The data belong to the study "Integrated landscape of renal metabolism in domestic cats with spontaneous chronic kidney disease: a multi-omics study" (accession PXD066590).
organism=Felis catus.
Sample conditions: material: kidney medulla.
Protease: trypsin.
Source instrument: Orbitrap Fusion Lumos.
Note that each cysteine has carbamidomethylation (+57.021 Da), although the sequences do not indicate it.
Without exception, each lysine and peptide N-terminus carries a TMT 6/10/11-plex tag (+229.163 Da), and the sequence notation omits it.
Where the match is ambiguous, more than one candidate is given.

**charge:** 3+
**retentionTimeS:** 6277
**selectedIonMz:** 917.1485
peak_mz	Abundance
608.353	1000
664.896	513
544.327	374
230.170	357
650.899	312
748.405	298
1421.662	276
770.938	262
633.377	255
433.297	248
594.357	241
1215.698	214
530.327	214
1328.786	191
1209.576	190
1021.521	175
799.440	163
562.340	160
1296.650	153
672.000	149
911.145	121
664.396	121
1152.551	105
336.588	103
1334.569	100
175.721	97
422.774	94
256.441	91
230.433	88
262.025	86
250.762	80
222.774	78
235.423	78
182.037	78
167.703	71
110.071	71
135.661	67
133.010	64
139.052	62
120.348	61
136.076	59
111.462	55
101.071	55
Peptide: LEKEEQIPDGMCIDAEGK (confidence 0.99)
Mods: only the fixed ones
Chemical formula: C109[13C]12H200N25[15N]3O39S2
Mass error: -1.7 ppm
Cleavages seen: 10 of 17
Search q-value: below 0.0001
Order not fixed by the main ion series: L1-E5, P8-D9, C12-I13, G17-K18
Peak annotations:
101.071 → imm(Q)
230.170 → intact tag
433.297 → y2
544.327 → b5^2
562.340 → y3
608.353 → b6^2
633.377 → y4
664.896 → b7^2
748.405 → y5
770.938 → b9^2
799.440 → b10^2
911.145 → precursor-H2O^3
1021.521 → y7
1152.551 → y8
1209.576 → y9
1215.698 → b6
1328.786 → b7
1421.662 → y11